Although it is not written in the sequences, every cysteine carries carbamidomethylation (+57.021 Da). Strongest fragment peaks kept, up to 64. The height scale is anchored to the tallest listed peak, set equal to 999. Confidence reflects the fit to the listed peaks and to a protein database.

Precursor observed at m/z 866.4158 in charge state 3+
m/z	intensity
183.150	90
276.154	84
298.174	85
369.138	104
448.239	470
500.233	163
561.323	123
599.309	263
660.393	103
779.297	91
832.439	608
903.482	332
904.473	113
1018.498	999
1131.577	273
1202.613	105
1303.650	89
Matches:
1. SDSPLVGTGMEGYTAIDAGDVITAEK (90%)
Formula: C110H177N27O43S; Calculated monoisotopic mass: 2596.2214 Da; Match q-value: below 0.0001; Residues whose order the peaks leave open: S1-L5, G7-Y13, G19-D20, T23-A24, E25-K26
Matched peaks: [(276.154, "y2"), (298.174, "SPL internal"), (369.138, "b4-H2O"), (448.239, "y4"), (500.233, "b5"), (561.323, "y5"), (599.309, "b6"), (660.393, "y6"), (832.439, "y8"), (903.482, "y9"), (1018.498, "y10"), (1131.577, "y11"), (1202.613, "y12"), (1303.650, "y13")]

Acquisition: Source organism: Microbacterium sp. Conditions of this sample: strain: Viu2A. The digesting enzyme was trypsin. What were the spectra measured on? Q Exactive HF.